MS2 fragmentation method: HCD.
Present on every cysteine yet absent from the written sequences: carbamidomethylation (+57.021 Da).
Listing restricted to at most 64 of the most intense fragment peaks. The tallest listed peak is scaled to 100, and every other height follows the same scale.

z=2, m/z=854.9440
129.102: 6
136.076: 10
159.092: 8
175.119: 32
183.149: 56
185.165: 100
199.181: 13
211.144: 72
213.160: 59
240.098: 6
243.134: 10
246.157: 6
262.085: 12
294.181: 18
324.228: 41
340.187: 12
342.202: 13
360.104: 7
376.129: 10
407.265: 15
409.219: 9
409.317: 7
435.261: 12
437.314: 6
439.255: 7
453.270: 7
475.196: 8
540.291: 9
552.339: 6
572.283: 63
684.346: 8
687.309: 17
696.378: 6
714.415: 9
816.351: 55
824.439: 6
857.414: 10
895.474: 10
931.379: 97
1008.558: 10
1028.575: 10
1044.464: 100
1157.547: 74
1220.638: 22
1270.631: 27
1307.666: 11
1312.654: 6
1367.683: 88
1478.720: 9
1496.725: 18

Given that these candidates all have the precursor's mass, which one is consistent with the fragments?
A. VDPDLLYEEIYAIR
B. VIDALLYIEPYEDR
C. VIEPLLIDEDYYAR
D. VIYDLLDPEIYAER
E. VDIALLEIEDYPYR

Pick C, VIEPLLIDEDYYAR.

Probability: 99%
Assignments: 136.076 -> immonium Y, 175.119 -> y1, 183.149 -> int(PL-CO), 185.165 -> a2, 211.144 -> int(PL), 213.160 -> b2, 243.134 -> int(IE), 246.157 -> y2, 324.228 -> int(PLL), 340.187 -> int(IEP), 342.202 -> b3, 360.104 -> int(DED), 409.219 -> y3, 437.314 -> int(PLLI), 439.255 -> b4, 453.270 -> int(IEPL), 552.339 -> b5, 572.283 -> y4, 684.346 -> y11++, 687.309 -> y5, 816.351 -> y6, 931.379 -> y7, 1044.464 -> y8, 1157.547 -> y9, 1270.631 -> y10, 1367.683 -> y11, 1478.720 -> y12-H2O, 1496.725 -> y12